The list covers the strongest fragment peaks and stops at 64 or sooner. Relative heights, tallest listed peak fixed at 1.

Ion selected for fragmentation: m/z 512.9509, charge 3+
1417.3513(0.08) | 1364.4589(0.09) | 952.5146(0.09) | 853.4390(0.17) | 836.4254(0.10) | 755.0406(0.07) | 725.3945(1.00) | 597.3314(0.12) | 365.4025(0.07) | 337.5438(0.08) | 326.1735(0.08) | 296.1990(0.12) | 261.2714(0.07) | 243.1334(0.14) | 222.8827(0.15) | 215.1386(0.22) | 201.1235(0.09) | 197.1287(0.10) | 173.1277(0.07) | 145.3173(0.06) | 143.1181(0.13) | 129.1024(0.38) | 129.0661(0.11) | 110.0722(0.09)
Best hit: AGLELTVQGALEHAK - fairly high, 90%
Mods: none
Elemental formula: C67H113N19O22
Monoisotopic mass: 1535.8308 Da
Share of listed intensity explained: 73%
Backbone bonds with an ion: 5 of 14
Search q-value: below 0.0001
Protein match: 2-oxoacid oxidoreductase (ferredoxin) (NVIE_029480, A0A060HUY1)
Taxon: Nitrososphaera viennensis
Order not fixed by the main ion series: A1-G2, L3-T6, G9-A10, L11-K15
Peak assignments:
110.07	imm. H
129.07	b2
129.10	y1-H2O
197.13	internal LT-H2O
201.12	y2-NH3
215.14	internal LT
243.13	internal LE
326.17	y6-NH3 2+
597.33	y5
725.39	y7
836.43	y8-NH3
853.44	y8
952.51	y9

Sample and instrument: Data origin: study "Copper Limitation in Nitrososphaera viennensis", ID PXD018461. The sample was prepared from Nitrososphaera viennensis EN76. Experimental condition: strain: EN76; material: cells; treatment: copper limitation (TETA chelator); time: 13 days; extract: TRIzol protein extract. The proteins underwent trypsin digestion. Instrument = Q Exactive Plus. The peak lists were processed by MaxQuant, which moves fragments of known charge to their 1+ m/z.